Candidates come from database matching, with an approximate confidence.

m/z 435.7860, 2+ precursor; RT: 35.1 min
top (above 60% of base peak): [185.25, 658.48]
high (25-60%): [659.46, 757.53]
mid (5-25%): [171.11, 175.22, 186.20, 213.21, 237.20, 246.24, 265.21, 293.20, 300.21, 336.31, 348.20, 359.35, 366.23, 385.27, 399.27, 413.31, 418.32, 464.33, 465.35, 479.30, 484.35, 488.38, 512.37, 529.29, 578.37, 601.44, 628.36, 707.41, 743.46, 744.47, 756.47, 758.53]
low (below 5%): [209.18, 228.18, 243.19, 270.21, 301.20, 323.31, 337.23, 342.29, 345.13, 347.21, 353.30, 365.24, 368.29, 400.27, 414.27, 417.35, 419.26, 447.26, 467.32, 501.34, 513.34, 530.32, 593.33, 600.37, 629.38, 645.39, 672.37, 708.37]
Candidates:
  LVGLELVK (prob. 0.99)
Modified residues: none
Elemental formula: C41H75N9O11
Error: -1.3 ppm
Explained intensity: 52%
Backbone bonds with an ion: 6 of 7
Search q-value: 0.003
Observed mass: 869.557 Da
Peak assignments:
185.25: a2
213.21: b2
228.18: y2-H2O
246.24: y2
270.21: b3
342.29: y3-NH3
359.35: y3
365.24: b4-H2O
484.35: a5
488.38: y4
512.37: b5
513.34: b5 M+1
601.44: y5
658.48: y6
659.46: y6 M+1
757.53: y7
758.53: y7 M+1

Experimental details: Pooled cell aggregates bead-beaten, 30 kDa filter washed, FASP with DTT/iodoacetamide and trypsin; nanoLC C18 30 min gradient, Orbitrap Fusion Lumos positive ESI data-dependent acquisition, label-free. Conditions of this sample: organism: enrichment culture (Acetobacterium wieringae and Comamonas sp.); material: cells; medium: H2/bicarbonate minimal medium; treatment: no isoprene; time: 10 days. The enzyme used for digestion was trypsin. MS instrument: Orbitrap Fusion Lumos | fragmentation: HCD. Fragments were measured at unit resolution, so match them within 0.5 m/z.